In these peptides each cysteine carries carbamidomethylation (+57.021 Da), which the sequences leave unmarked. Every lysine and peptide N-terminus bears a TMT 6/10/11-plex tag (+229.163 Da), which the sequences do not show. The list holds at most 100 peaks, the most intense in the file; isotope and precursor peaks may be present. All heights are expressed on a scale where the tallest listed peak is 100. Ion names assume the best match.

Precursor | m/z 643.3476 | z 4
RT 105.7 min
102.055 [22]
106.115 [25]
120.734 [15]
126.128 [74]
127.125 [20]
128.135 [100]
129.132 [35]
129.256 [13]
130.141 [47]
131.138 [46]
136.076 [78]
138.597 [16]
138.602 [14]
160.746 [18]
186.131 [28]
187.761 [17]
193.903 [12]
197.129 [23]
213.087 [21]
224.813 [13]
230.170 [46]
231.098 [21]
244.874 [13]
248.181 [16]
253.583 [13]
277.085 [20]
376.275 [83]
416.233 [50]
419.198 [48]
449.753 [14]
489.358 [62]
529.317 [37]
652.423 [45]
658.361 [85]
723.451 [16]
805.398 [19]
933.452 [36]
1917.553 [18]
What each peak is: y(1) (376.275); y(2) (489.358); y(3) (652.423); b(2) (416.233); b(3) (529.317); b(4) (658.361); b(5) (805.398); b(6) (933.452); int. TE-H2O (213.087); int. TE (231.098); int. EM(ox) (277.085); imm E (102.055); imm Y (136.076); intact tag (230.170); tag reporter (126.128); tag reporter (127.125); tag reporter (128.135); tag reporter (129.132); tag reporter (130.141); tag reporter (131.138)
ID: ADLEM(ox)QIESLTEELAYLK
Match confidence: 99%
Formula: C108[13C]8H190N22[15N]2O38S
Precursor mass error: +0.4 ppm
Share of listed intensity explained: 74%
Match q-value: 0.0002
Protein's organism: Homo sapiens

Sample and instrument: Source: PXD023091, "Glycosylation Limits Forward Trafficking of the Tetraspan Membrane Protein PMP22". The material is from Homo sapiens. Conditions of this sample: strain: HEK293; material: cell lysate; treatment: anti-myc co-immunoprecipitation (PMP22 bait); extract: anti-myc immunoprecipitate; method: TMT 6-plex, MudPIT LC-MS/MS. Protein cleavage by trypsin. Peptide fragmentation: HCD.